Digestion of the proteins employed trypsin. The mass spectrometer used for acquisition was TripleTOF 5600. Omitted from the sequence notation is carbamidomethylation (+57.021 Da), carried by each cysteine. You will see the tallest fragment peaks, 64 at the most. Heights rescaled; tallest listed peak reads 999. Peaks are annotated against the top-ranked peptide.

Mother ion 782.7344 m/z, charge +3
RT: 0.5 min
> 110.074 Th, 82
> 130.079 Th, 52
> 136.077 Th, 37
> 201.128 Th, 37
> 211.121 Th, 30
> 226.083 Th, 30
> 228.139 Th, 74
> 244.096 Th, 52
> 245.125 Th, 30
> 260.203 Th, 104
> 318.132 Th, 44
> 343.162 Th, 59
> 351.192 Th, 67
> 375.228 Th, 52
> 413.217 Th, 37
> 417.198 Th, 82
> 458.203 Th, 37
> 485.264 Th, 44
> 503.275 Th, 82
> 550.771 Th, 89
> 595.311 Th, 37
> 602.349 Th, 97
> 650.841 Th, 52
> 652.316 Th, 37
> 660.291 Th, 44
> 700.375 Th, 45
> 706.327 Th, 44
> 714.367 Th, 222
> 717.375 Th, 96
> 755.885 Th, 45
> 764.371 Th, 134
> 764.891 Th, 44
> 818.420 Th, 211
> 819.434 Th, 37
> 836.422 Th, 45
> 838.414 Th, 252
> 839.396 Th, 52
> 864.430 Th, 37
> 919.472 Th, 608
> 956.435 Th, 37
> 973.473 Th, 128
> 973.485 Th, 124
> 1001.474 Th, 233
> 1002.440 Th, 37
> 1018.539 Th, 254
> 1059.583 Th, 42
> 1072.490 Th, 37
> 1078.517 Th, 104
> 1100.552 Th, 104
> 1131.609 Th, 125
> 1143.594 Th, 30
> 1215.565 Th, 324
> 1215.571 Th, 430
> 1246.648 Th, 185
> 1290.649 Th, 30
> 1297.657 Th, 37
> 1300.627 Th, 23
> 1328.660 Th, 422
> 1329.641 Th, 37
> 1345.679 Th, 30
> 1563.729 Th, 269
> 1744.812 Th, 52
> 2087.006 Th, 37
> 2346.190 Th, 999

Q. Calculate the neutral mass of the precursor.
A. Applying (m/z − 1.00728) × 3 yields 2345.181 Da.

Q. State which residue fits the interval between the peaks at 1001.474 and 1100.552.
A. Observed difference: 99.078. Matching residue: valine (V). Residue mass: 99.068.

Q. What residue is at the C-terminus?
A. Lysine, K.

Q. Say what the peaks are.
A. 2346.190 = p, 919.472 = y8, 1215.571 = b10, 1328.660 = b11, 1018.539 = y9, 838.414 = b7, 1001.474 = b8, 714.367 = b12++, 818.420 = y7, 1246.648 = y11, 764.371 = b6-NH3, 973.473 = a8, 1131.609 = y10, 1100.552 = b9, 602.349 = y5, 717.375 = y6, 550.771 = b9++, 110.074 = Imm-H, 417.198 = int. VTTD, 503.275 = y4, 351.192 = b3, 343.162 = int. DVQ, 375.228 = y3, 1744.812 = b15, 755.885 = b13-H2O++, 318.132 = int. TTD, 485.264 = y4-H2O, 764.891 = b13++, 2087.006 = b18, 136.077 = Imm-Y, 595.311 = b5

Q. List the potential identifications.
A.
  HGRPFWGYVDLVTTDVQDIK | 0.99

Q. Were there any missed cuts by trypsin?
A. None.